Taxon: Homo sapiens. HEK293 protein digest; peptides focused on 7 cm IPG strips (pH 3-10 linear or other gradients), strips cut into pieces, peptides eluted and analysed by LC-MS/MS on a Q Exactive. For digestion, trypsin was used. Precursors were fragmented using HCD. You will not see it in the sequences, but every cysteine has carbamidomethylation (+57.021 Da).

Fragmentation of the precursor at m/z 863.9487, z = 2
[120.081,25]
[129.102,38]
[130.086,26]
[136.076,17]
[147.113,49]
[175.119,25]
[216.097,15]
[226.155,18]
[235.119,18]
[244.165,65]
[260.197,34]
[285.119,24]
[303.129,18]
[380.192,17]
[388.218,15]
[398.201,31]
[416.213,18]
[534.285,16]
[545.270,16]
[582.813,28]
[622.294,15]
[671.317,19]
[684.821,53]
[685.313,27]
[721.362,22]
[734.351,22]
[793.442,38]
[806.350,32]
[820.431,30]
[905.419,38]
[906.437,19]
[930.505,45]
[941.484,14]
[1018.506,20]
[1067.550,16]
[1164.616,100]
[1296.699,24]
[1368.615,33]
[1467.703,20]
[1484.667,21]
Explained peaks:
y10	1164.616
b13^2	684.821
y1	147.113
y8	930.505
y7	793.442
y1-H2O	129.102
y2	260.197
b13	1368.615
b5-H2O	398.201
y15^2	820.431
y10^2	582.813
y1-NH3	130.086
imm F	120.081
b4-H2O	285.119
b14^2	734.351
b14	1467.703
b5	416.213
int PH	235.119
b4	303.129
y9^2	534.285
y9	1067.550
b6-H2O	545.270
a5	388.218
b3	216.097
Peptide candidates:
#1 SAGSLFPHHGTFEVIK | 0.99
PTMs: none
Mass error: -0.6 ppm
Cleavages seen: 11 of 15
Protein: Mediator of RNA polymerase II transcription subunit 17 (MED17, Q9NVC6)
Residues: 211-226
Measured neutral mass: 1725.883 Da
Order not shown by the fragments: A2-G3, G10-E13